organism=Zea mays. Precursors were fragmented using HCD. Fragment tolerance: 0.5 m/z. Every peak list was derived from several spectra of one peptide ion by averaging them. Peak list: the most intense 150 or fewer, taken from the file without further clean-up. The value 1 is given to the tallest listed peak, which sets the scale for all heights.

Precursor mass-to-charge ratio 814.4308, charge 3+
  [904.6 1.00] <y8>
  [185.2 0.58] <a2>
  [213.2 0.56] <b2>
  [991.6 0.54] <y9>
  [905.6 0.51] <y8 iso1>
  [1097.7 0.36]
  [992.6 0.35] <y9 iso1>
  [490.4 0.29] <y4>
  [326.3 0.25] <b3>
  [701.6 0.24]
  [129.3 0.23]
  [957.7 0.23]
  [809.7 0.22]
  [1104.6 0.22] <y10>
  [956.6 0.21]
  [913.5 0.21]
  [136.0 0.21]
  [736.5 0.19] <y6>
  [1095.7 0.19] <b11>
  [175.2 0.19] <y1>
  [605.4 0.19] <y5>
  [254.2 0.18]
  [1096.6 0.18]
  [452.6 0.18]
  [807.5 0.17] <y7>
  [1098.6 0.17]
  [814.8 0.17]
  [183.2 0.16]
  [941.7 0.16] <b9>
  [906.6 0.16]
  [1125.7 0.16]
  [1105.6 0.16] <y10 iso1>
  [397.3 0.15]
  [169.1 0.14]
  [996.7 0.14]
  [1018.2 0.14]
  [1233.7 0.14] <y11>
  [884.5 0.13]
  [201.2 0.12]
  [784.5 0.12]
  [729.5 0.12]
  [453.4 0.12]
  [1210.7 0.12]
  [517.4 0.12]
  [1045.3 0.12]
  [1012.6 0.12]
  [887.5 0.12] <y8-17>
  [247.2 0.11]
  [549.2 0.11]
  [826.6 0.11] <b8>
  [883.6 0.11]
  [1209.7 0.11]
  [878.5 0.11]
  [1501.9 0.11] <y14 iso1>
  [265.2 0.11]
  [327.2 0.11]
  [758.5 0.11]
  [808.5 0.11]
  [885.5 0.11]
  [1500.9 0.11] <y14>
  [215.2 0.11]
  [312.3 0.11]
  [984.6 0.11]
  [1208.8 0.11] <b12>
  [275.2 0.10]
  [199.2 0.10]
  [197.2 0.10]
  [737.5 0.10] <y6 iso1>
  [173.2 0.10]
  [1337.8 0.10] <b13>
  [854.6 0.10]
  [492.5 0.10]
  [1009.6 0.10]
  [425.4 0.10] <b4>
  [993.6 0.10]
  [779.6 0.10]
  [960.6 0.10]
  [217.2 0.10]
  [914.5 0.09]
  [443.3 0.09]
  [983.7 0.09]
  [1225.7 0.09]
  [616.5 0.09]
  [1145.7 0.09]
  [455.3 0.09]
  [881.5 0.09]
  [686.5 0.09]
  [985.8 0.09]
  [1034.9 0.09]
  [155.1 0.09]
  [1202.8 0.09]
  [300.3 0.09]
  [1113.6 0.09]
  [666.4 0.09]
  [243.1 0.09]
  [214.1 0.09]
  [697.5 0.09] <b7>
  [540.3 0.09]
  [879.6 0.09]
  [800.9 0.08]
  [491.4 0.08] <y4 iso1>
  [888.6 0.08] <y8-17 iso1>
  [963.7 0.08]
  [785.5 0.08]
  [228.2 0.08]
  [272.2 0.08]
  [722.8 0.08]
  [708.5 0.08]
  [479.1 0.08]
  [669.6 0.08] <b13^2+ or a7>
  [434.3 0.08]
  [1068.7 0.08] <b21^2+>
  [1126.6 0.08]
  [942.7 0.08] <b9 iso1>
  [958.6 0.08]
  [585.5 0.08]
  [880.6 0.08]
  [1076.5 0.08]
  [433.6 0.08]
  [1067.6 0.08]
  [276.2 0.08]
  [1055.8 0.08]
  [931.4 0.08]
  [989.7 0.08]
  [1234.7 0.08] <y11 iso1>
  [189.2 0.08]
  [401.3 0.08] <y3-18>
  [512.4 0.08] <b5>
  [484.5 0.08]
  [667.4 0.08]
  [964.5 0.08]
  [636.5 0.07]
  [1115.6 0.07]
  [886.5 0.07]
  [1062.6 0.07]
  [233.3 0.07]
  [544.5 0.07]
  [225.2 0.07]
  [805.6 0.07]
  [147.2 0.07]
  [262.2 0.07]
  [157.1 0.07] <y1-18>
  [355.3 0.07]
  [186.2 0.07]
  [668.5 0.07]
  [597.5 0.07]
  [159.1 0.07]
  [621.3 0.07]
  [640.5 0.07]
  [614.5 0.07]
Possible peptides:
1. IVLVSGKEDPGLELSPAMDALMR [99%]
Modifications: none
Intensity explained: 37%
Backbone bonds with an ion: 18 of 22